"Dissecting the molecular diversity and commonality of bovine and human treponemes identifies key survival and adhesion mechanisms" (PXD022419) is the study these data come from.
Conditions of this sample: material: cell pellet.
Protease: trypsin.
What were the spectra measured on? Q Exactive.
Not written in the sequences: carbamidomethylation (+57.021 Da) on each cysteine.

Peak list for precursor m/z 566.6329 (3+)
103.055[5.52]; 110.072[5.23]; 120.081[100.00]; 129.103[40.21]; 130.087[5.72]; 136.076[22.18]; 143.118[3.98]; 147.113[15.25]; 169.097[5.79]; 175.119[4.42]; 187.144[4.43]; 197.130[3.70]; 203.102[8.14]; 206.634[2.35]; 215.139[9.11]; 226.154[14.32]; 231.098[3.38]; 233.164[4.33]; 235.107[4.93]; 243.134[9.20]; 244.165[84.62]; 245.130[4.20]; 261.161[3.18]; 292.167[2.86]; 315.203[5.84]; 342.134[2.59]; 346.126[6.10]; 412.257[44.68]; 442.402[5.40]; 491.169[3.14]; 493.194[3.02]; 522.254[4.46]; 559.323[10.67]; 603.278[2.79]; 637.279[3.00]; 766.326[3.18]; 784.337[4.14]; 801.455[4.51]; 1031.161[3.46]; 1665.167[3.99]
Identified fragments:
* 147.11 = y1 +K
* 244.17 = y2 +P
* 315.20 = y3 +A
* 412.26 = y4 +P
* 206.63 = y4²⁺
* 559.32 = y5 +F
* 801.46 = y7 +EL
* 292.17 = b2 +YK
* 522.25 = b4 +TE
* 637.28 = b5 +D
* 784.34 = b6 +F
* 129.10 = y1-H2O
* 130.09 = y1-NH3
* 226.15 = y2-H2O
* 766.33 = b6-H2O
* 169.10 = PA internal
* 203.10 = TE-CO internal
* 215.14 = LE-CO internal
* 231.10 = TE internal
* 233.16 = FL-CO internal
* 243.13 = LE internal
* 245.13 = FP internal
* 261.16 = FL internal
* 346.13 = TED internal
* 493.19 = TEDF internal
* 120.08 = imm. F
* 136.08 = imm. Y
Assignment: YKTEDFLELFPAPK (0.99)
PTMs: none
Molecular formula: C82H120N16O23
Calculated mass: 1696.8712 Da
Mass error: +3.3 ppm
Intensity explained: 89%
Backbone bonds with an ion: 10 of 13